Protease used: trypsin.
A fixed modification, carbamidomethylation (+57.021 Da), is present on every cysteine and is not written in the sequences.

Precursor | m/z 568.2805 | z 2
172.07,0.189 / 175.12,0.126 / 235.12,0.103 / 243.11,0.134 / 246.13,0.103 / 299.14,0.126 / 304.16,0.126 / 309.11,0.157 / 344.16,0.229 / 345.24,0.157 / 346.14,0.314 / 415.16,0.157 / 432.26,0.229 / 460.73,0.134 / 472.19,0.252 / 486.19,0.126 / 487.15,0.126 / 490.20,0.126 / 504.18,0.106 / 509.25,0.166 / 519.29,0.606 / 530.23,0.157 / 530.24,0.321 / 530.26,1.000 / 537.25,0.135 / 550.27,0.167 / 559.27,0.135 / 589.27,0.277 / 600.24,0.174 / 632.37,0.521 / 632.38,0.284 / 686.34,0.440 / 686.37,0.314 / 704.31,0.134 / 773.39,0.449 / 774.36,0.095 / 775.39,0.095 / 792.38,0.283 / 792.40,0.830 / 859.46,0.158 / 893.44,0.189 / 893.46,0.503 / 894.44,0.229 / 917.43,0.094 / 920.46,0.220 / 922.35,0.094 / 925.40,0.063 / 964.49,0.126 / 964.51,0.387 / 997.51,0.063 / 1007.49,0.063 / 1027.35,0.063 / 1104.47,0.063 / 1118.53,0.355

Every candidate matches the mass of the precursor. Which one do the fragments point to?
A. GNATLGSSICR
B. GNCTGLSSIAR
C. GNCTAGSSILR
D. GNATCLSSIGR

D.

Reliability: secure
Peak labels: y4 = 432.26, y5 = 519.29, y6 = 632.37, y7 = 792.40, y8 = 893.46, y9 = 964.49, b2 = 172.07, b3 = 243.11, b4 = 344.16, b5 = 504.18, b7 = 704.31, y7-NH3 = 775.39, b5-NH3 = 487.15, b6-NH3 = 600.24, p-H2O^2 = 559.27